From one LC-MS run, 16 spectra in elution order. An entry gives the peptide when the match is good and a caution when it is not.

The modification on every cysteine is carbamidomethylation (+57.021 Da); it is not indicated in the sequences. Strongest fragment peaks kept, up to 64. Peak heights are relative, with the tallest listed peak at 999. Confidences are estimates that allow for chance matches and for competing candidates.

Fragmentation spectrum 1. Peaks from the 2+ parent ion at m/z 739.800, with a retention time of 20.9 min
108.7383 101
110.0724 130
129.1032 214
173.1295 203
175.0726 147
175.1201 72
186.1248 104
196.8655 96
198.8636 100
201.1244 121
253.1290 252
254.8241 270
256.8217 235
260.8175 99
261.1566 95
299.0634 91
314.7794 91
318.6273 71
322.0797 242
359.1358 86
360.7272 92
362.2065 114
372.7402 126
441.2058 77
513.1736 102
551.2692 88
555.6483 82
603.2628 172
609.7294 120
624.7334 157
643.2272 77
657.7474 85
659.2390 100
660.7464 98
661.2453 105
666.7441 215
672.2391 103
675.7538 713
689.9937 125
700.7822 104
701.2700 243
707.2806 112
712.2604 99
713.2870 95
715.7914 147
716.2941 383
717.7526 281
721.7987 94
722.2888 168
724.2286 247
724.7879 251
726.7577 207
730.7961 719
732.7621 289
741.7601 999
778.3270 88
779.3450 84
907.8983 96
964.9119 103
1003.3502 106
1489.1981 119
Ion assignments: no assignments
Best hit: not identified
Measured neutral mass: 1477.585 Da

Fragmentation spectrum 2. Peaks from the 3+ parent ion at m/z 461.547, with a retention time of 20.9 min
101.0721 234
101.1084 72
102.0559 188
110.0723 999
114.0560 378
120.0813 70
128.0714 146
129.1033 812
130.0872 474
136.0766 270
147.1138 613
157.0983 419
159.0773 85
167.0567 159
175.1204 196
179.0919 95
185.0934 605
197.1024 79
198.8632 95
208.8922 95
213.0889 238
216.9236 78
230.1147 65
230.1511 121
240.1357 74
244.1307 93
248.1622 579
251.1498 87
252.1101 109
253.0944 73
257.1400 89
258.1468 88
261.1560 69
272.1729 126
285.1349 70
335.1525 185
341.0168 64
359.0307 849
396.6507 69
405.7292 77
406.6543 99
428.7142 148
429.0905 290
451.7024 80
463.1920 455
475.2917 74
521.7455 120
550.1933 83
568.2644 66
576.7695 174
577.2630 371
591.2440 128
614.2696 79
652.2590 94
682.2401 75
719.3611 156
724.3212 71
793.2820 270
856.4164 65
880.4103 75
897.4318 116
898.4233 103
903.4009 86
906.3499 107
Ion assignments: no assignments
Best hit: no confident match
Measured neutral mass: 1381.619 Da

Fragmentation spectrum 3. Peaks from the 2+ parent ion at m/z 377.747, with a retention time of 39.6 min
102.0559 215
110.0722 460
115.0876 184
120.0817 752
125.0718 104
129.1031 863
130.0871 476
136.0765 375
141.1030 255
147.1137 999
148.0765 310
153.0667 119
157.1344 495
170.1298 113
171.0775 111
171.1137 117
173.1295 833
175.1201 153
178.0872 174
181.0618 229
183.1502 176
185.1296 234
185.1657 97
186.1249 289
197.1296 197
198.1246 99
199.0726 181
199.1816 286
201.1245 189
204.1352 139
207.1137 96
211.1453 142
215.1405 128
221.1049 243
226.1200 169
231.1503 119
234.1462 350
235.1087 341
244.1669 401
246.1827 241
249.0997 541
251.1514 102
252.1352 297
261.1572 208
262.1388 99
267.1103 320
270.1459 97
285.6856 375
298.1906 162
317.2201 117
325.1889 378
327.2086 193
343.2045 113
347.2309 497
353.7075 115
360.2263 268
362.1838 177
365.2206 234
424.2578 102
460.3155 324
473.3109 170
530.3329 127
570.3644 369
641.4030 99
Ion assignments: 147.11 -> y1, 246.18 -> y2, 360.23 -> y3, 473.31 -> y4, 570.36 -> y5, 285.69 -> y5(2+), 641.40 -> y6, 185.13 -> b2, 129.10 -> y1-H2O, 130.09 -> y1-NH3, 157.13 -> a2, 325.19 -> internal PLN, 424.26 -> internal PLNV
Best hit: IAPLNVK (prob. 0.95)
Theoretical neutral mass: 753.4749 Da
Measured neutral mass: 753.479 Da

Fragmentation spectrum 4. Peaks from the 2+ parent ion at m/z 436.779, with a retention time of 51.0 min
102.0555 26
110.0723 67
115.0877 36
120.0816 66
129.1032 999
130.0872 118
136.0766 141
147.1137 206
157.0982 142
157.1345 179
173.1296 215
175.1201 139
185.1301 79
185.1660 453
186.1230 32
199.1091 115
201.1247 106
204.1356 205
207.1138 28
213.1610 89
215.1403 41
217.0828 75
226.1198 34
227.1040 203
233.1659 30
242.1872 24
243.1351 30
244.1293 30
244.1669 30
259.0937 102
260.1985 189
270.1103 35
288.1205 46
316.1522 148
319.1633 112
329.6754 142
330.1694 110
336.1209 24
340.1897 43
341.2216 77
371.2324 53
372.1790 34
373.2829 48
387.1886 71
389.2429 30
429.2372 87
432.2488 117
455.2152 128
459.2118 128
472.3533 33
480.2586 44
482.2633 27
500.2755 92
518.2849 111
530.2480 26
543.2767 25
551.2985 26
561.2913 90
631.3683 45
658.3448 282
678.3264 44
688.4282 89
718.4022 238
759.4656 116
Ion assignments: 147.11 -> y1, 260.20 -> y2, 389.24 -> y3, 518.28 -> y4, 631.37 -> y5, 242.19 -> b2, 129.10 -> y1-H2O, 130.09 -> y1-NH3, 371.23 -> y3-H2O, 500.28 -> y4-H2O, 102.06 -> imm E
Best hit: KIIEELK (prob. 0.45); alternatively KIEELLK (prob. 0.20); alternatively KLEELLK (prob. 0.10)
Measured neutral mass: 871.543 Da

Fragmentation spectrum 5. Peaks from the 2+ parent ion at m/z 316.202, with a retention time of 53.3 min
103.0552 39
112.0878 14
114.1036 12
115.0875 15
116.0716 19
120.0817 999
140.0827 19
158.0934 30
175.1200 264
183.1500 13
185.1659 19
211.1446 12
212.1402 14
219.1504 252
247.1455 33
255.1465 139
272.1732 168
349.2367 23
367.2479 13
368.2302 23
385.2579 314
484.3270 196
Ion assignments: no assignments
Best hit: no peptide assigned
Measured neutral mass: 630.389 Da

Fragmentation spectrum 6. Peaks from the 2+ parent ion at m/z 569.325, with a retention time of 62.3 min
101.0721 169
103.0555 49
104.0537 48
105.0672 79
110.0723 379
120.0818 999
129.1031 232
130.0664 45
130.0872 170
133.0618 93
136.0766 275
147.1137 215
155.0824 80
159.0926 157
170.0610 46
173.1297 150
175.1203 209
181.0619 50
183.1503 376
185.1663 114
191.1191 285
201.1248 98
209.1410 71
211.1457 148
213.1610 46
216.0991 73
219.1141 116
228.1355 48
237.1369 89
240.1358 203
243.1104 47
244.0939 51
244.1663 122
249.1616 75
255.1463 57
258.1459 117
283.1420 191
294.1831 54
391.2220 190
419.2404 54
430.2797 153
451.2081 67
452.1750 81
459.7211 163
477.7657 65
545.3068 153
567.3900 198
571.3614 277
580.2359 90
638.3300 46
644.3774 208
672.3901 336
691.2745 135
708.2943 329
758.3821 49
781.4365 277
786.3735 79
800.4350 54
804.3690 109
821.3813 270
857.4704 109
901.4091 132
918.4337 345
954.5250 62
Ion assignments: no assignments
Best hit: unassigned
Measured neutral mass: 1136.635 Da

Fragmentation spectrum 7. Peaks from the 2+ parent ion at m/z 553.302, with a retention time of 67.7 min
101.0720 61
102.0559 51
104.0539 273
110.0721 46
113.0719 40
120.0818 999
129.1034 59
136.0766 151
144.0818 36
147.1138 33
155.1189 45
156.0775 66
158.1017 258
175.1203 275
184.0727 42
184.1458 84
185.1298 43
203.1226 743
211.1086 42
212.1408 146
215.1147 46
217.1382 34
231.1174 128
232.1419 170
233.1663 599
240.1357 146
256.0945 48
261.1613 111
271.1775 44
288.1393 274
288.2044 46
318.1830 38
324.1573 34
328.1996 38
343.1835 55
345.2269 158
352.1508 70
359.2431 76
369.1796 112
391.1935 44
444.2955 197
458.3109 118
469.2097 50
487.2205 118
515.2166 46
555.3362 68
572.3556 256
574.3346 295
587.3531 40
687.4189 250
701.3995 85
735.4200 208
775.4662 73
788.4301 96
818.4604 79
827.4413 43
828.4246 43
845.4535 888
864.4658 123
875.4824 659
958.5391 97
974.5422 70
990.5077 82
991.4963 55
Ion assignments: 175.12 -> y1, 288.20 -> y2, 574.33 -> y5, 687.42 -> y6, 818.46 -> y7, 875.48 -> y8, 974.54 -> y9, 231.12 -> b2, 288.14 -> b3, 271.18 -> y2-NH3, 203.12 -> a2, 101.07 -> imm Q, 104.05 -> imm M
Best hit: MVGMIGQTIR (prob. 0.95)
Theoretical neutral mass: 1104.5784 Da
Measured neutral mass: 1104.589 Da
Probably co-isolated: FLGSNEVAIR, 2+, precursor 553.31. Ions: 261.16 -> b2, 318.18 -> b3, 359.24 -> y3, 458.31 -> y4, 587.35 -> y5, 701.40 -> y6, 788.43 -> y7, 845.45 -> y8, 958.54 -> y9

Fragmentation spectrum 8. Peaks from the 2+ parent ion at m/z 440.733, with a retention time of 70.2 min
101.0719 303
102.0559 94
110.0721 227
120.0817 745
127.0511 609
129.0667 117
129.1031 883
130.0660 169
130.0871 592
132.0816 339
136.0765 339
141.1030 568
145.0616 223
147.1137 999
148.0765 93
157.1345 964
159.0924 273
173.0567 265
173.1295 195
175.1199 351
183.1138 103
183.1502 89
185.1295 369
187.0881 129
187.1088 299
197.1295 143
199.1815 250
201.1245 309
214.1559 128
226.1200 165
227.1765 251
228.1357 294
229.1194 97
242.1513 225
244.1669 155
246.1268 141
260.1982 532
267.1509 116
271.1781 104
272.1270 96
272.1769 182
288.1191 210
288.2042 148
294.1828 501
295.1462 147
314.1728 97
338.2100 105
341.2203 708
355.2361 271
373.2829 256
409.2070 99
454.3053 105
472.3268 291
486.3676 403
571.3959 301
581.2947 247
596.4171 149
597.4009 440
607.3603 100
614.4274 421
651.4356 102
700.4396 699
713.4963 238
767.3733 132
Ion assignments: 147.11 -> y1, 294.18 -> y2, 409.21 -> y3, 581.29 -> y5, 767.37 -> y6, 129.10 -> y1-H2O, 130.09 -> y1-NH3, 272.18 -> a2, 288.12 -> internal TAD, 120.08 -> imm F, 159.09 -> imm W
Best hit: IWTADFK (prob. 0.90)
Theoretical neutral mass: 879.4491 Da
Measured neutral mass: 879.451 Da

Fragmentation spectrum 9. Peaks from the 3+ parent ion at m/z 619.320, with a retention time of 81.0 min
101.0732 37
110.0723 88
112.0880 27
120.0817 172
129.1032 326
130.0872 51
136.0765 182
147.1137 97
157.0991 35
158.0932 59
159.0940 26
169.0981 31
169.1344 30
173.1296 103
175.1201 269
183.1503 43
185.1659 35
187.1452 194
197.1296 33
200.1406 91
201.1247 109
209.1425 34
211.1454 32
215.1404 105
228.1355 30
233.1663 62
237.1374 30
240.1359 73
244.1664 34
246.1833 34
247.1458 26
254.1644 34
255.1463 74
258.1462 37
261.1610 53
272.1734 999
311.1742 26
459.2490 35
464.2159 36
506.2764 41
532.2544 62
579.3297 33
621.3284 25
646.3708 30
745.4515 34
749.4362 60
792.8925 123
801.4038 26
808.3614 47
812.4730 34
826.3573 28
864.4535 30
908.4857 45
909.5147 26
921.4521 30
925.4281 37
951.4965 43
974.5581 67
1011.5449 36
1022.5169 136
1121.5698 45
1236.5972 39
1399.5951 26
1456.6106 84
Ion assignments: 175.12 -> y1, 272.17 -> y2, 464.22 -> b4, 792.89 -> b13(2+), 158.09 -> y1-NH3, 255.15 -> y2-NH3, 169.10 -> b2-NH3, 532.25 -> internal YRPD, 112.09 -> imm R-NH3, 120.08 -> imm F, 136.08 -> imm Y
Best hit: KGYDVTLFEYRPDPR (prob. 0.60)
Measured neutral mass: 1854.938 Da

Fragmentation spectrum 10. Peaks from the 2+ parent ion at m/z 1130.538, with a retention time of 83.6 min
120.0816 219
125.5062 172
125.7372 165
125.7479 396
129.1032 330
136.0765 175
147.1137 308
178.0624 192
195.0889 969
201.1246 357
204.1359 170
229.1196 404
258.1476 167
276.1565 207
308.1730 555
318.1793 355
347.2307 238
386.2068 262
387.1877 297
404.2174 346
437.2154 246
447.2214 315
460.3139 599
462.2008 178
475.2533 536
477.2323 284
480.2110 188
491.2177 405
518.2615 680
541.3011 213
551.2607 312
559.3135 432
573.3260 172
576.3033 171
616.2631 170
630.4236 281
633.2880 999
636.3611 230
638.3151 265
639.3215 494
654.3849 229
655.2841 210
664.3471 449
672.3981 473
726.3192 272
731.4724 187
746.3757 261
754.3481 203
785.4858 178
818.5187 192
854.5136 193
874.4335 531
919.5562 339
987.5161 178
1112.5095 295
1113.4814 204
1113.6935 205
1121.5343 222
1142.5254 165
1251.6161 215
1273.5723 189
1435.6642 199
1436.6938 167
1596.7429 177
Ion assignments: 147.11 -> y1, 276.16 -> y2, 477.23 -> y4, 576.30 -> y5, 1435.66 -> y13, 129.10 -> y1-H2O, 258.15 -> y2-H2O, 480.21 -> b5-NH3, 1121.53 -> precursor-H2O(2+), 120.08 -> imm F
Best hit: QPSPSLQSPSGEDNLFVSNEK (prob. 0.70)
Measured neutral mass: 2259.061 Da

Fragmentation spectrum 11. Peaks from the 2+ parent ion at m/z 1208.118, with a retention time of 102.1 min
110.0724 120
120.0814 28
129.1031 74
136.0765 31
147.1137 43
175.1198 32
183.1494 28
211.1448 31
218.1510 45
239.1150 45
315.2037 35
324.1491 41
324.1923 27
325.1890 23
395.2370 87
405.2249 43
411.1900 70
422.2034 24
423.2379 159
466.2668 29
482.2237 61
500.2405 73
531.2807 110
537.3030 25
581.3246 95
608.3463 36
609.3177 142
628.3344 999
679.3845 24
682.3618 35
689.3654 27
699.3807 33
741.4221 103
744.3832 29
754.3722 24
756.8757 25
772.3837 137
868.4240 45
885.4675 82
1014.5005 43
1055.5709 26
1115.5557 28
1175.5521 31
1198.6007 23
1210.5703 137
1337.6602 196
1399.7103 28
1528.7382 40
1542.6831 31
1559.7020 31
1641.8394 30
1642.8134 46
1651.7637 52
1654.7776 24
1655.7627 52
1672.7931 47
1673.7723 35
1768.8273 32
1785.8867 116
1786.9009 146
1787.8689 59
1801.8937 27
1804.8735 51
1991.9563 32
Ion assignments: no assignments
Best hit: unassigned
Measured neutral mass: 2414.221 Da
Part of the spectrum fits: ALTHWYIETNENSILPPSEAK, 2+, precursor 1207.11. Ions: 147.11 -> y1, 218.15 -> y2, 423.24 -> b4, 531.28 -> y5, 609.32 -> b5, 628.33 -> y6, 885.47 -> b7, 1014.50 -> b8, 1055.57 -> y10, 1115.56 -> b9, 1399.71 -> y13, 1641.84 -> y15, 1672.79 -> b14, 1785.89 -> b15

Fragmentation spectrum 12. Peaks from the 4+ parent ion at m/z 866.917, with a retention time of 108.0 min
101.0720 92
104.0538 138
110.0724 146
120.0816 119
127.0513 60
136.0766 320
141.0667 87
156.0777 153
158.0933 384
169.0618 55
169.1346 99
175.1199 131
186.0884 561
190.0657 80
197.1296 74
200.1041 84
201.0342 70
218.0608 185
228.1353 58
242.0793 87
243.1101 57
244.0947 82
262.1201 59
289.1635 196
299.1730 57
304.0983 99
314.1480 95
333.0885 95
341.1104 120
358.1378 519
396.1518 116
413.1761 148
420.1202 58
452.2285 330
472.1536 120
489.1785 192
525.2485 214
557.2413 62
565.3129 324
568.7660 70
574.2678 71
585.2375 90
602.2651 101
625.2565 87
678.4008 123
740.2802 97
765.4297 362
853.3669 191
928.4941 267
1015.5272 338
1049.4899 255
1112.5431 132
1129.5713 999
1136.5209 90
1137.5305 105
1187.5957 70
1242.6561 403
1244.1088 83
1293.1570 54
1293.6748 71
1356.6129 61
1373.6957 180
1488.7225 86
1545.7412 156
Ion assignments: no assignments
Best hit: none found
Measured neutral mass: 3463.639 Da
Part of the spectrum fits: NAGDMINSYSILYNR, 2+, precursor 865.92. Ions: 175.12 -> y1, 186.09 -> b2, 243.11 -> b3, 289.16 -> y2, 358.14 -> b4, 452.23 -> y3, 489.18 -> b5, 565.31 -> y4, 765.43 -> y6, 928.49 -> y7, 1015.53 -> y8, 1129.57 -> y9, 1242.66 -> y10, 1373.70 -> y11, 1488.72 -> y12, 1545.74 -> y13

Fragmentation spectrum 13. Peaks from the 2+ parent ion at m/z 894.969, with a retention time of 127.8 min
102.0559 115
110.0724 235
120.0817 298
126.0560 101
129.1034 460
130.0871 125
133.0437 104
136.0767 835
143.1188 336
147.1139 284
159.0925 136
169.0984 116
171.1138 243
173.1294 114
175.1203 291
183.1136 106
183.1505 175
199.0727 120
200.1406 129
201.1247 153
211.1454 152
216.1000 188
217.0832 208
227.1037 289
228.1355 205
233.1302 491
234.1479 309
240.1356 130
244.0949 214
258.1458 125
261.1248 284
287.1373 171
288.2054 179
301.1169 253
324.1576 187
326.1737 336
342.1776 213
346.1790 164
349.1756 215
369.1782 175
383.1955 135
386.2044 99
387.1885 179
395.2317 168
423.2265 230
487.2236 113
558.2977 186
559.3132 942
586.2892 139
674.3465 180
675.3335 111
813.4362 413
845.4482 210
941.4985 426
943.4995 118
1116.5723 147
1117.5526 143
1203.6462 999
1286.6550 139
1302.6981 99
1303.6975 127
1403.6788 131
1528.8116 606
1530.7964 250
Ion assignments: 175.12 -> y1, 288.21 -> y2, 1203.65 -> y10, 1528.81 -> y13, 813.44 -> y14(2+), 261.12 -> b2, 487.22 -> b4, 586.29 -> b5, 233.13 -> a2, 558.30 -> a5, 324.16 -> internal PPE, 326.17 -> internal PEV, 423.23 -> internal PPEV, 102.06 -> imm E, 120.08 -> imm F, 136.08 -> imm Y
Best hit: YPPEVPATQFIEEIR (prob. 0.75)
Measured neutral mass: 1787.923 Da

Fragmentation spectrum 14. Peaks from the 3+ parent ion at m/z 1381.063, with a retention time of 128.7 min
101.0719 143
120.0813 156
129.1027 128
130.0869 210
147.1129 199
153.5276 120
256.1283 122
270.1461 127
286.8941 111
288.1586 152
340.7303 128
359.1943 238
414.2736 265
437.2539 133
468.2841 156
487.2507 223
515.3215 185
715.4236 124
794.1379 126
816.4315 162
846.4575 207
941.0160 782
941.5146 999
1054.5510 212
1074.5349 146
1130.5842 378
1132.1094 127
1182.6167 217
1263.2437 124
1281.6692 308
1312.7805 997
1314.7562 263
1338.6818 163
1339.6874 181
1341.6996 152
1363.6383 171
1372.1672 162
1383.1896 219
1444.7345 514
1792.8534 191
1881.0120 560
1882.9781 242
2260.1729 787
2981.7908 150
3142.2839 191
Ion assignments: no assignments
Best hit: no confident match
Measured neutral mass: 4140.167 Da

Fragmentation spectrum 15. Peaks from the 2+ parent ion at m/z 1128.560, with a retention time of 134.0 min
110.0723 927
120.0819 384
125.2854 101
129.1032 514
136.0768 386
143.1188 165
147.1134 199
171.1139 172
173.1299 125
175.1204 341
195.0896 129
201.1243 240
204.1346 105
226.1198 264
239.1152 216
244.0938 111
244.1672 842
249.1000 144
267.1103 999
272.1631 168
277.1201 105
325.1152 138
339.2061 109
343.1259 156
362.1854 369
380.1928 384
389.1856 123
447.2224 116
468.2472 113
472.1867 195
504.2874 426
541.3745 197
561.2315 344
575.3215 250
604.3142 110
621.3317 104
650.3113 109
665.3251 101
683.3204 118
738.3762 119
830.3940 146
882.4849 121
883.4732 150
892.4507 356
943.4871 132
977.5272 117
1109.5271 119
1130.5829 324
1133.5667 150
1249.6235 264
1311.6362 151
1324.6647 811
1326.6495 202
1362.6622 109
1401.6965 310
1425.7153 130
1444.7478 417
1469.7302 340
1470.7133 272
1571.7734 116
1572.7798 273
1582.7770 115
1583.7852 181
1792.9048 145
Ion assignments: no assignments
Best hit: no confident match
Measured neutral mass: 2255.105 Da

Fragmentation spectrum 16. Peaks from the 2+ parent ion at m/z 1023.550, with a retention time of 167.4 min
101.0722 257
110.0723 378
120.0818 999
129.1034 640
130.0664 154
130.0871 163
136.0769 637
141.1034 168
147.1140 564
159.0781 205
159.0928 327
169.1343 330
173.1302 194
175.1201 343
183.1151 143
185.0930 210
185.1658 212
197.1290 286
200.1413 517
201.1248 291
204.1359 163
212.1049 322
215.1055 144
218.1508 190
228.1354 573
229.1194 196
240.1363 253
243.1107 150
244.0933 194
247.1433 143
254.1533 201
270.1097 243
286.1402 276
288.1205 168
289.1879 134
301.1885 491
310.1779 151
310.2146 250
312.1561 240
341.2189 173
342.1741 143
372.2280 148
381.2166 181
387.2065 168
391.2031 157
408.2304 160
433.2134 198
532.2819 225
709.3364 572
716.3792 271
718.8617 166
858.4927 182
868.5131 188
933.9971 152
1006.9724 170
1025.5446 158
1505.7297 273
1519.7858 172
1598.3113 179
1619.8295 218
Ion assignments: no assignments
Best hit: none found
Measured neutral mass: 2045.085 Da

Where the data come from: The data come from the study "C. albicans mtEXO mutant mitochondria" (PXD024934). Sample source (organism): Candida albicans. The study examines how loss of the main mitochondrial RNA-degrading complex (mtEXO) changes the mitochondrial proteome of Candida albicans. Proteins from mitochondria isolated from mutant and control strains were compared by LC-MS/MS. Sample details: material: isolated mitochondria; extract: FASP trypsin digest. The peptides result from digestion with trypsin. The peptide ions were fragmented by HCD; the mass spectrometer was LTQ Orbitrap Elite.